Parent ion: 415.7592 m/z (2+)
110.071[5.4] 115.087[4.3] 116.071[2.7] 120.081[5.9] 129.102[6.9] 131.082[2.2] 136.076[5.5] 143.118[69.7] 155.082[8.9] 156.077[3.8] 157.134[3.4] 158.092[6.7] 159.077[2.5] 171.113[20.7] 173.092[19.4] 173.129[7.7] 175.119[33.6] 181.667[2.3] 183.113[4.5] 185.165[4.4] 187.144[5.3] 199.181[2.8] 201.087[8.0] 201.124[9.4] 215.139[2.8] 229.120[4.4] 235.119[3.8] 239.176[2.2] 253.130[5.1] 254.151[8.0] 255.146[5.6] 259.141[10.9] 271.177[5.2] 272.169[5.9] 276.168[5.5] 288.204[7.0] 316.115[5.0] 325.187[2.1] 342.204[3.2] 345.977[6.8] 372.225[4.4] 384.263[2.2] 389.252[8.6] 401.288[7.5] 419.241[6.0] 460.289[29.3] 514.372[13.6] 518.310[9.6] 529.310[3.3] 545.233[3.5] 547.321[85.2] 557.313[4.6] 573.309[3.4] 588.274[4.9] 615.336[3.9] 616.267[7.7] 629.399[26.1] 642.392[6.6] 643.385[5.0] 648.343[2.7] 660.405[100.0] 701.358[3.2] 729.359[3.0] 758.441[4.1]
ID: AVLSALTR
Confidence: 99%
Next best: n/a
Modifications: none
Molecular formula: C36H67N11O11
Calculated mass: 829.5022 Da
Precursor error: +2.0 ppm
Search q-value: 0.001
Species: Mycobacterium tuberculosis
Observed mass: 829.504 Da
Order not shown by the fragments: A1-V2
Fragment ions: 131.082 -> int(SA-CO); 143.118 -> a2+; 158.092 -> y1-NH3+; 159.077 -> int(SA); 171.113 -> b2+; 173.129 -> int(LS-CO); 175.119 -> y1+; 183.113 -> int(LS-H2O); 187.144 -> int(LT-CO); 201.124 -> int(LS); 215.139 -> int(LT); 259.141 -> y2-NH3+; 276.168 -> y2+; 372.225 -> y3-NH3+; 389.252 -> y3+; 460.289 -> y4+; 529.310 -> y5-H2O+; 547.321 -> y5+; 642.392 -> y6-H2O+; 643.385 -> y6-NH3+; 660.405 -> y6+
Probable second peptide in the scan: AEDLLIR (2+, m/z 415.24): 201.087 -> b2+; 288.204 -> y2+; 316.115 -> b3+; 401.288 -> y3+; 514.372 -> y4+; 629.399 -> y5+; 758.441 -> y6+

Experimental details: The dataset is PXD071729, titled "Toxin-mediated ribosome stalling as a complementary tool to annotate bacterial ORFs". Derived from Mycobacterium tuberculosis H37Rv. The digest was prepared with trypsin. Analysis was carried out on Orbitrap Eclipse.